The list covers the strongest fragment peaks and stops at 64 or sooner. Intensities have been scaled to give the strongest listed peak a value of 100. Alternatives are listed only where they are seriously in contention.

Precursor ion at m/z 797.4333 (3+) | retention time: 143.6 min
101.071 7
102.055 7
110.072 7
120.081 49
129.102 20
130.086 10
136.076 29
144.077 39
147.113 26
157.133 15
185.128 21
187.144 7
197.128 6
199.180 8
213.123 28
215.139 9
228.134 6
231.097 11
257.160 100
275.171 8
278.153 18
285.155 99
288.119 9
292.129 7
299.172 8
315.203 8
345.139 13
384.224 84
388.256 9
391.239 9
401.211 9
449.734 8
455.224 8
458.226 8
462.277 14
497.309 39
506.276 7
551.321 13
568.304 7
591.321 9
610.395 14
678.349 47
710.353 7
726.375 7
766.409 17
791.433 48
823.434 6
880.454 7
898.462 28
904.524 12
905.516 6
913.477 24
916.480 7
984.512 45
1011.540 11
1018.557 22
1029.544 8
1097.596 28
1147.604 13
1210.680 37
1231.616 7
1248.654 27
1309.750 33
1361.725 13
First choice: IANSSLGTATIITENLISEALMK, 0.99
PTMs: none
Monoisotopic mass: 2389.2774 Da
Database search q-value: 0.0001
Measured neutral mass: 2389.278 Da
Residues whose order the peaks leave open: I1-A2, S4-T10
Peak identities:
* 102.055 = immonium E
* 129.102 = y1-H2O
* 130.086 = y1-NH3
* 147.113 = y1
* 157.133 = a2
* 185.128 = b2
* 278.153 = y2
* 288.119 = internal SEA
* 299.172 = b3
* 345.139 = internal TEN
* 391.239 = y3
* 455.224 = b5-H2O
* 458.226 = internal ITEN
* 462.277 = y4
* 568.304 = b6-H2O
* 591.321 = y5
* 678.349 = y6
* 726.375 = b8-H2O
* 791.433 = y7
* 898.462 = b10-H2O
* 904.524 = y8
* 916.480 = b10
* 1011.540 = b11-H2O
* 1018.557 = y9
* 1029.544 = b11
* 1147.604 = y10
* 1231.616 = y11-NH3
* 1248.654 = y11
* 1361.725 = y12

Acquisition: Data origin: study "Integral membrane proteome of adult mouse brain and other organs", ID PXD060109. Material from Mus musculus was analysed. Recorded for this sample: genotype: wild type; material: bladder; extract: integral membrane fraction (carbonate-extracted); time: adult. Enzyme: trypsin.